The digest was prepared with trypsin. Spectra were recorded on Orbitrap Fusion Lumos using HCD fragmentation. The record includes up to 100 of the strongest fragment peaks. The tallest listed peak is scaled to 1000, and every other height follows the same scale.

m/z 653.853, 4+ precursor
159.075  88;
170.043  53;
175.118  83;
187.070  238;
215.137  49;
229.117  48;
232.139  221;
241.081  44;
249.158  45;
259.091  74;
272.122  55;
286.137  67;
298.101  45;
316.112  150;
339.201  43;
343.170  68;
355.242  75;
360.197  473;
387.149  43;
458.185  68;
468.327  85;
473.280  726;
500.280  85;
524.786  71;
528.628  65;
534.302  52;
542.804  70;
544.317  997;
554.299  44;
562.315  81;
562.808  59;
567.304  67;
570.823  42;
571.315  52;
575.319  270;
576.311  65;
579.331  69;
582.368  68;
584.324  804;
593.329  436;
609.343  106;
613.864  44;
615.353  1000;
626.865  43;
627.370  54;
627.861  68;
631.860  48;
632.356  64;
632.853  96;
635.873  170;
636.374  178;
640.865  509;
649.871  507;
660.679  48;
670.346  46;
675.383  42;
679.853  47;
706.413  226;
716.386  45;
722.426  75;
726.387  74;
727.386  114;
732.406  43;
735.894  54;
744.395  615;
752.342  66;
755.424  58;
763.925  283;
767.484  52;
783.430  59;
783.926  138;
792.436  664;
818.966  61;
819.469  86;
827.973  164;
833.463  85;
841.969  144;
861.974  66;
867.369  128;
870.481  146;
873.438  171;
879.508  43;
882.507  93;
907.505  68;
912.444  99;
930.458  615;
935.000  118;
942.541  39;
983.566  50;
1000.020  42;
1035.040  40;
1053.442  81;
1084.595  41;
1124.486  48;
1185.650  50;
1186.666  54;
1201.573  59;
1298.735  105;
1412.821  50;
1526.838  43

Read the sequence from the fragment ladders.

Charge 4+ and m/z 653.853 put the neutral mass of the precursor at 2611.383 Da.

In the y series, reading runs from the C-terminus and begins at water plus a proton (19.018):
y1 175.118: +156.100 = R
y2 232.139: +57.021 = G
y3 360.197: +128.058 = Q
y4 473.280: +113.083 = L/I
y5 544.317: +71.037 = A
y6 615.353: +71.036 = A
y7 744.395: +129.042 = E
y8 873.438: +129.043 = E
y9 930.458: +57.020 = G
y ion 1201.573: +271.115 = tentatively D + R, order unknown
Gap from the last y ion to MH+: 1410.82 = an open gap

b series, read from the N-terminus, starting from a proton (1.007):
b ion 355.242: +354.235 = an open gap
b ion 468.327: +113.085 = L/I
b ion 582.368: +114.041 = N
b ion 767.484: +185.116 = K(+57.02)
b ion 882.507: +115.023 = D
b ion 1084.595: +202.088 = tentatively A + M, or T + T, order unknown
b ion 1185.650: +101.055 = T
b ion 1298.735: +113.085 = L/I
b ion 1526.838: +228.103 = tentatively D + L/I, or E + V, or M + P, or N + N, order unknown

The complement of y 1201.573 lies 113.09 from b 1298.735: L/I
The complement of y 1201.573 lies 115.01 from b 1526.838: D
The complement of y 930.458 lies 156.10 from b 1526.838: tentatively R, or G + V, order unknown

These singly charged ions give only part of the sequence: {354.235}LNK(cam)D{202.088}TLLD{156.10}GEEAALQGR. Leu and Ile weigh the same, so both are written L.

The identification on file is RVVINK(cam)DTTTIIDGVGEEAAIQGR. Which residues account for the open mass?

- RVV: calculated 354.238, observed 354.235
- TT: calculated 202.095, observed 202.088
- GV: calculated 156.090, observed 156.10
Total: 2611.393 Da calculated, 2611.383 Da from the precursor.

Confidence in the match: 90%
Explained peaks: 175.118 [y1+] | 232.139 [y2+] | 360.197 [y3+] | 473.280 [y4+] | 544.317 [y5+] | 615.353 [y6+] | 744.395 [y7+] | 873.438 [y8+] | 930.458 [y9+] | 1201.573 [y12+] | 355.242 [b3+] | 468.327 [b4+] | 582.368 [b5+] | 767.484 [b6+] | 882.507 [b7+] | 1084.595 [b9+] | 542.804 [b9++] | 1185.650 [b10+] | 593.329 [b10++] | 1298.735 [b11+] | 649.871 [b11++] | 706.413 [b12++] | 1526.838 [b13+] | 763.925 [b13++] | 792.436 [b14++] | 528.628 [b14+++] | 841.969 [b15++] | 870.481 [b16++] | 935.000 [b17++] | 1035.040 [b19++] | 343.170 [y3-NH3+] | 726.387 [y7-H2O+] | 912.444 [y9-H2O+] | 584.324 [b10-H2O++] | 640.865 [b11-H2O++] | 783.430 [b14-H2O++] | 783.926 [b14-NH3++] | 833.463 [b15-NH3++] | 861.974 [b16-NH3++] | 159.075 [internal GE-CO] | 187.070 [internal GE] | 215.137 [internal TI] | 229.117 [internal ID] | 241.081 [internal EE-H2O] | 259.091 [internal EE] | 272.122 [internal DGV] | 286.137 [internal IDG] | 298.101 [internal GEE-H2O] | 316.112 [internal GEE] | 387.149 [internal GEEA]